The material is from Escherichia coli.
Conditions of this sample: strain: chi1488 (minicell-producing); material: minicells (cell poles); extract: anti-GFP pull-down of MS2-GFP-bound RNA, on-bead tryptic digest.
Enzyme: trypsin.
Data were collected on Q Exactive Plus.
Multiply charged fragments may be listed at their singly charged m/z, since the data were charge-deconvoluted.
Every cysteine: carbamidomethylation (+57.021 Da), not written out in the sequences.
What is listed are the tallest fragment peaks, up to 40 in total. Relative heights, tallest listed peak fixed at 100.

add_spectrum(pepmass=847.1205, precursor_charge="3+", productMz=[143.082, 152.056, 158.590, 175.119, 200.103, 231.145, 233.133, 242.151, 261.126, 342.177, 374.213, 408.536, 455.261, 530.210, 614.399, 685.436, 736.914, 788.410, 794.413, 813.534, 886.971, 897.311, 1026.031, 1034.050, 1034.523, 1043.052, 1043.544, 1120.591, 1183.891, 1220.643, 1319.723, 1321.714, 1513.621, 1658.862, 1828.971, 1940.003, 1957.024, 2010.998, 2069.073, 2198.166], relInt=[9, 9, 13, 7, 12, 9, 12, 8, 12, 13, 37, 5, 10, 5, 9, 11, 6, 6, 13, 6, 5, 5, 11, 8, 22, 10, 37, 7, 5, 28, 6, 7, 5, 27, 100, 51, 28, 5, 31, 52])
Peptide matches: {"AAAQLQQGLADTSDENLKAVINLR": "confident"}
Mods: none | Theoretical neutral mass: 2538.3402 Da | Error: -0.2 ppm | Cleavages seen: 12 of 23 | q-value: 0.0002 | From protein: Ancillary SecYEG translocon subunit (yfgM, P76576) | Residues: 107-130 | Species: Escherichia coli | Neutral mass: 2538.340 Da | Stretches of unproven order: A3-Q4, G8-L9, T12-L17, V20-L23
Assignments: b2 = 143.082, y1 = 175.119, internal AQ = 200.103, internal QL = 242.151, b4 = 342.177, b5 = 455.261, y5 = 614.399, y6 = 685.436, y13^2 = 736.914, y14^2 = 794.413, y7 = 813.534, y19-H2O^2 = 1034.050, y19-NH3^2 = 1034.523, y19^2 = 1043.052, y15 = 1658.862, y17 = 1828.971, y18-NH3 = 1940.003, y18 = 1957.024, y20 = 2198.166